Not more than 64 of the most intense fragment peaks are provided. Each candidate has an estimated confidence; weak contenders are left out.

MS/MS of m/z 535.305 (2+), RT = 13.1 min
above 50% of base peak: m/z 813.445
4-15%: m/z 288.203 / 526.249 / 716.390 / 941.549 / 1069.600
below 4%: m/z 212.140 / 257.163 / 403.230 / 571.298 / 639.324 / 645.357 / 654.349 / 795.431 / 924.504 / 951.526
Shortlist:
* [Carbamidomethyl]-AKPALEDLR (fair)
* AK[Carbamidomethyl]PALEDLR (speculative)
From protein: Apolipoprotein A-I (APOA1, P02647)
Protein positions: 231-239
Taxon: Homo sapiens
Observed mass: 1068.595 Da
Ions assigned, assuming the first:
257.16 b2
288.20 y2
403.23 y3
526.25 int. PALED
645.36 y5
716.39 y6
795.43 y7-H2O
813.45 y7
924.50 y8-NH3
941.55 y8
1069.60 precursor

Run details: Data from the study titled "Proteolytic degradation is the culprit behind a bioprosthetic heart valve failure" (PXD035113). Sample species: Homo sapiens. The proteins underwent trypsin digestion. The instrument used was maXis.